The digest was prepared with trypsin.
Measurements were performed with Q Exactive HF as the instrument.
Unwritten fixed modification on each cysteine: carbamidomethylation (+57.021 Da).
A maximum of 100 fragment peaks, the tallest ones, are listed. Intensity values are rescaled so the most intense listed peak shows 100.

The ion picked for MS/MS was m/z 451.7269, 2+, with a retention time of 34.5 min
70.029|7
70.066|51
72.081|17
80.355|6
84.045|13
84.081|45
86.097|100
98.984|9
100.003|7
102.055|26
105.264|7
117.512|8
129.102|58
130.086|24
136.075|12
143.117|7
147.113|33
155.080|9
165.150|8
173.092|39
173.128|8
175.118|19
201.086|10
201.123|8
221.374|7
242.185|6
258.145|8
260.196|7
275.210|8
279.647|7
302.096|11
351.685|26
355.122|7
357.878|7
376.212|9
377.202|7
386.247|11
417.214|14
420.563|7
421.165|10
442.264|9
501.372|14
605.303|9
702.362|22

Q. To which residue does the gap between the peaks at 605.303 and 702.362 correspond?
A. The residue mass of proline (P) is 97.053, which matches the gap of 97.059.

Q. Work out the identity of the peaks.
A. 147.113 -> y1 | 260.196 -> y2 | 605.303 -> y5 | 702.362 -> y6 | 351.685 -> y6^2+ | 201.086 -> b2 | 129.102 -> y1-18 | 130.086 -> y1-17 | 242.185 -> y2-18 | 173.092 -> a2 | 70.066 -> imm. P | 84.045 -> imm. E-18 | 84.081 -> imm. K-17 | 86.097 -> imm. L/I | 102.055 -> imm. E

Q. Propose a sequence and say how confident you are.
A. AEPTDELK
Conf.: 0.95

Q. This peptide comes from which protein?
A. Putative phosphoesterase BATR1942_03595 (BATR1942_03595, A0ABM5LUZ7), residues 86 to 93.

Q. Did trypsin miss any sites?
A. No, none.